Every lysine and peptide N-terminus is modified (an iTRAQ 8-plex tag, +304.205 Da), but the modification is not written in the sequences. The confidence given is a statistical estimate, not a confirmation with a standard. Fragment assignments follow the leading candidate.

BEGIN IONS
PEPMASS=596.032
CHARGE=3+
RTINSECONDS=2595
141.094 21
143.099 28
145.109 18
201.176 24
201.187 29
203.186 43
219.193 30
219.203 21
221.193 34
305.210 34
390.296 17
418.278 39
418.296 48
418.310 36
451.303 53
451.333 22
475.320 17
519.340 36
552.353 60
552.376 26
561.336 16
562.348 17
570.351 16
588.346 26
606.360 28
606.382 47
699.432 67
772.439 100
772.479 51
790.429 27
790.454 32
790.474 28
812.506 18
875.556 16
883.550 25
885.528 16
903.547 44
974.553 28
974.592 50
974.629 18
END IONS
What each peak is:
m/z 305.21: cleaved tag
m/z 390.30: a1
m/z 418.30: b1
m/z 451.30: y1
m/z 519.34: b2
m/z 552.38: y2
m/z 588.35: b3-H2O
m/z 606.38: b3
m/z 699.43: y3
m/z 772.44: b5-H2O
m/z 790.45: b5
m/z 812.51: y4
m/z 875.56: a6
m/z 883.55: y5
m/z 885.53: b6-H2O
m/z 903.55: b6
m/z 974.59: b7
Candidates:
- LTSPSIALFTK: 99%
Molecular formula: C69[13C]14H140N18[15N]2O22
Calculated mass: 1785.0861 Da
Intensity explained: 50%
Bond coverage: 9 of 10
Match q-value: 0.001
Species: Thermococcus eurythermalis

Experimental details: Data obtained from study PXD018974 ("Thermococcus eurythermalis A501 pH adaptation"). In terms of species, the sample is from Thermococcus eurythermalis. Sample conditions: strain: A501; material: cells; medium: Thermococcales rich medium; time: mid-exponential phase; mixed conditions: pH 4, pH 7 (control), pH 9; genome: CP008887-CP008888. Protease used: trypsin. What were the spectra measured on? TripleTOF 5600.